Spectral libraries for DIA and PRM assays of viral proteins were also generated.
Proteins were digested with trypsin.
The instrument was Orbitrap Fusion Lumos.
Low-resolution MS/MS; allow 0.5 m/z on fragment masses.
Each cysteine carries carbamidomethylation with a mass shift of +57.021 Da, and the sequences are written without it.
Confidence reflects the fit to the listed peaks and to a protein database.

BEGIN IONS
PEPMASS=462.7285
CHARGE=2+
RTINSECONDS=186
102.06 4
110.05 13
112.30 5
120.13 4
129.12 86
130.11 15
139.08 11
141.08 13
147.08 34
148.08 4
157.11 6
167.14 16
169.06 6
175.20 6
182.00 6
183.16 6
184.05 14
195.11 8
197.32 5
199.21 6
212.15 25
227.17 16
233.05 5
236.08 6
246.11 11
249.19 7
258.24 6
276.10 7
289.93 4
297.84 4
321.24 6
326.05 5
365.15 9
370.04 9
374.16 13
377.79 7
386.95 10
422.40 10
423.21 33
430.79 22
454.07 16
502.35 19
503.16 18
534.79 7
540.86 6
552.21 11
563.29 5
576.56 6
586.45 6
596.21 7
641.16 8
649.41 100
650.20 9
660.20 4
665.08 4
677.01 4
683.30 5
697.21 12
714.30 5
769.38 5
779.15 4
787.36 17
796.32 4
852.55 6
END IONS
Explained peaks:
147.08  y1 +K
423.21  y3 +FE
552.21  y4 +E
649.41  y5 +P
502.35  b4
129.12  y1-H2O
454.07  prec-H2O 2+
Proposed sequence: M[Oxidation]KPEFEK
How sure: 0.99
Close rivals: none
Theoretical neutral mass: 923.4423 Da
Error: +0.2 ppm
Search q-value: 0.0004
Observed mass: 923.442 Da